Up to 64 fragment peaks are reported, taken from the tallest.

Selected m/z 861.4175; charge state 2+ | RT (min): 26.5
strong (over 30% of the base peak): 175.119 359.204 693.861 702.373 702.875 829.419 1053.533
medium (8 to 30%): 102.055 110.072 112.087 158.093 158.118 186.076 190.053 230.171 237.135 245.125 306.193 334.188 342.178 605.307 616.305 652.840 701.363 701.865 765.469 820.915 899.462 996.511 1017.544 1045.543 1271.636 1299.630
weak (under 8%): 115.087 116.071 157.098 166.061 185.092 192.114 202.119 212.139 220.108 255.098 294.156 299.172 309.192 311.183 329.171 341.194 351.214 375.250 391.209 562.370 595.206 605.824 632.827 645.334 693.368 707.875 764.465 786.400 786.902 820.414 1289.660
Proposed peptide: (ac)-M(ox)EPPRGPPVSGAEPSR
How sure: secure
Chemical formula: C72H116N22O25S; Theoretical neutral mass: 1720.8203 Da; Intensity explained: 69%; Bonds covered: 8 of 15; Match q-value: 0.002; Source protein: Serine/threonine-protein kinase A-Raf (Araf, P04627); Protein positions: 1-16; Protein's organism: Mus musculus
Annotated peaks:
m/z 175.119: y1
m/z 359.204: y3
m/z 616.305: y6
m/z 899.462: y9
m/z 996.511: y10
m/z 1053.533: y11
m/z 702.373: y14^2
m/z 190.053: b1
m/z 158.093: y1-NH3
m/z 245.125: y2-NH3
m/z 341.194: y3-H2O
m/z 342.178: y3-NH3
m/z 1289.660: y13-NH3
m/z 645.334: y13-NH3^2
m/z 693.368: y14-H2O^2
m/z 693.861: y14-NH3^2
m/z 255.098: b2-CH4SO
m/z 605.307: b5-CH4SO
m/z 1299.630: b13-CH4SO
m/z 829.419: precursor-CH4SO^2
m/z 157.098: internal PS-CO
m/z 185.092: internal PS
m/z 311.183: internal PRG
m/z 351.214: internal PPR
m/z 102.055: imm(E)
m/z 112.087: imm(R-NH3)
m/z 702.875: y14^2 isotope

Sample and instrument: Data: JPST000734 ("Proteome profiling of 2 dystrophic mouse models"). Sample species: Mus musculus. Recorded for this sample: strain: C57BL/6 background; material: tibialis anterior muscle; health: mixed: healthy and Duchenne muscular dystrophy models; time: 16 weeks of age; multiplexed genotypes: wild type, mdx, mdx52 (3 mice each); fraction: IEF fraction 43. Digestion of the proteins employed trypsin. Which instrument and fragmentation? Q Exactive and HCD.